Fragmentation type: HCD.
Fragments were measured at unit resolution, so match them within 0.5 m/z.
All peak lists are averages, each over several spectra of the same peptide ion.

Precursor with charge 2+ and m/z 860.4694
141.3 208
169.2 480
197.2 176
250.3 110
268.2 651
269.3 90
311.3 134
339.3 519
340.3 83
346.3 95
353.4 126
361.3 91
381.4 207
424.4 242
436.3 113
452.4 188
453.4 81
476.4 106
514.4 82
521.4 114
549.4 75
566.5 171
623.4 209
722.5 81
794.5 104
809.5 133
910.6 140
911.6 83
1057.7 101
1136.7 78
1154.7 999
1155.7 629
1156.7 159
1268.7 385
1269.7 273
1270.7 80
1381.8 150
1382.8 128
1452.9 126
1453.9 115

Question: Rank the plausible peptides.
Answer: {"APVALNPFTSVFDTLK": "99%"}

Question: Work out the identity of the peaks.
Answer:
361.3 → y3
476.4 → y4
623.4 → y5
722.5 → y6
809.5 → y7
910.6 → y8
1057.7 → y9
1154.7 → y10
1268.7 → y11
1381.8 → y12
1452.9 → y13
169.2 → b2
268.2 → b3
339.3 → b4
452.4 → b5
566.5 → b6
1136.7 → y10-18
250.3 → b3-18
549.4 → b6-17
141.3 → a2
311.3 → a4
424.4 → a5
1155.7 → y10 isotope
1269.7 → y11 isotope
1382.8 → y12 isotope
1453.9 → y13 isotope

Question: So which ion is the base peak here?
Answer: m/z 1154.7, ion y10, the last 10 residues (PFTSVFDTLK), charge 1+.

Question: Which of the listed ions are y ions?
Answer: y3, y4, y5, y6, y7, y8, y9, y10, y11, y12 and y13.

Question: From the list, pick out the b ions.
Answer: b2, b3, b4, b5 and b6.

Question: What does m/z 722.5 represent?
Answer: The peak at m/z 722.5 is the ion y6, which here means the last 6 residues (VFDTLK), charge 1+.